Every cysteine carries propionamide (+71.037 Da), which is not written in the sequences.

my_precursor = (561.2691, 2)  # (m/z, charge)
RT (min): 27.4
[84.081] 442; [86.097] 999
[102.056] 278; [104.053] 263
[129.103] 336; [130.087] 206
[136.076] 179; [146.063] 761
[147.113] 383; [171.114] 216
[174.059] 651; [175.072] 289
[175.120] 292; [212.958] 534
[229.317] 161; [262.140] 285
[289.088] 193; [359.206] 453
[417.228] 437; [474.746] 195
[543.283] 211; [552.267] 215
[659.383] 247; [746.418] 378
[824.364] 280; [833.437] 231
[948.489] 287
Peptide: [Acetyl]-MDSSDIQRK, probability 95%
Stretches of unproven order: D5-R8
Assigned peaks: y(1) (147.113), y(5) (659.383), y(6) (746.418), y(7) (833.437), y(7)^2 (417.228), y(8) (948.489), y(8)^2 (474.746), b(1) (174.059), b(2) (289.088), y(1)-18 (129.103), y(1)-17 (130.087), a(1) (146.063), precursor-18^2 (552.267), int(SS) (175.072), immonium K-17 (84.081), immonium L/I (86.097), immonium M (104.053)

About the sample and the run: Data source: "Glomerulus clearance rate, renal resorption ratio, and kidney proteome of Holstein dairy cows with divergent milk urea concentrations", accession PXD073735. Origin (species): Bos taurus. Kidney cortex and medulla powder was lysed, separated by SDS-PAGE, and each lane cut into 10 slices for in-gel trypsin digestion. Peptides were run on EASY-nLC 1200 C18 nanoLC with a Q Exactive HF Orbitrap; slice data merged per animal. Sample details: strain: German Holstein; material: kidney cortex and medulla; medium: total mixed ration, 15% crude protein. The proteins were cleaved with trypsin. These spectra were measured on Q Exactive HF.